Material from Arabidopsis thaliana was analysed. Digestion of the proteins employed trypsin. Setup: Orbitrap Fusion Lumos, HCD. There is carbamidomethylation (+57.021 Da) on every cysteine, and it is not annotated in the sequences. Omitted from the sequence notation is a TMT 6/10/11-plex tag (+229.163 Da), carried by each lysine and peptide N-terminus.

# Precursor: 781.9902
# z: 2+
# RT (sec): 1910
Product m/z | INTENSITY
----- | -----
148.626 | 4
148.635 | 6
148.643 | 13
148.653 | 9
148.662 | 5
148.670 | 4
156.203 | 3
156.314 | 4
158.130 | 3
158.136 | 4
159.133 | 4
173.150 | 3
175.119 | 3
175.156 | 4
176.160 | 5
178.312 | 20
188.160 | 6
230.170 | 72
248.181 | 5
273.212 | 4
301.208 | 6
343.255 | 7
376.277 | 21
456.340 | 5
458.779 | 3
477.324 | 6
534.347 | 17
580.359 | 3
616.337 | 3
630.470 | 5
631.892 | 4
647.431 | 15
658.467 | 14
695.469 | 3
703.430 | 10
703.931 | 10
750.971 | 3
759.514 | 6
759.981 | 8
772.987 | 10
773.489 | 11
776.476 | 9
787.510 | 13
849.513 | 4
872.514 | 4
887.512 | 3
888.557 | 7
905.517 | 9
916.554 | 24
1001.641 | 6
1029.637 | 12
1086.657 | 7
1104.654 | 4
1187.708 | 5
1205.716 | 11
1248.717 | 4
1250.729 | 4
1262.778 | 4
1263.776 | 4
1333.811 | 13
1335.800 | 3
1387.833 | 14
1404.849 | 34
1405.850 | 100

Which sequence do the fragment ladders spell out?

Neutral mass 1561.966 Da (precursor m/z 781.9902, 2+).

y ions: C-terminus first, starting mass water plus a proton (19.018):
y1 376.277: +357.259 = K(+229.16)
y2 477.324: +101.047 = T
y3 534.347: +57.023 = G
y4 647.431: +113.084 = L/I
y5 776.476: +129.045 = E
y6 905.517: +129.041 = E
y7 1262.778: +357.261 = K(+229.16)
Remaining mass between the last y ion and MH+: 300.20 = A with the terminal +229.16

Series: b; read from: N-terminus; start: a proton (1.007):
b1 301.208: +300.201 = A with the terminal +229.16
b2 658.467: +357.259 = K(+229.16)
b3 787.510: +129.043 = E
b4 916.554: +129.044 = E
b5 1029.637: +113.083 = L/I
b6 1086.657: +57.020 = G
b7 1187.708: +101.051 = T
From the final b ion to the full peptide (MH+, water subtracted): 357.25 = K(+229.16)

Peptide: AKEELGTK | calculated mass: 1561.965 Da. Telling L from I takes more than these masses.

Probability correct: 0.99
Peak identities:
- y_1, 376.277
- y_2, 477.324
- y_3, 534.347
- y_4, 647.431
- y_5, 776.476
- y_6, 905.517
- y_7, 1262.778
- y_7^2, 631.892
- b_1, 301.208
- b_2, 658.467
- b_3, 787.510
- b_4, 916.554
- b_4^2, 458.779
- b_5, 1029.637
- b_6, 1086.657
- b_7, 1187.708
- y_6-18, 887.512
- a_1, 273.212
- a_2, 630.470
- a_3, 759.514
- a_4, 888.557
- a_5, 1001.641
- parent-18^2, 772.987
- intact tag, 230.170
- parent-18^2+i, 773.489
- y_7+i, 1263.776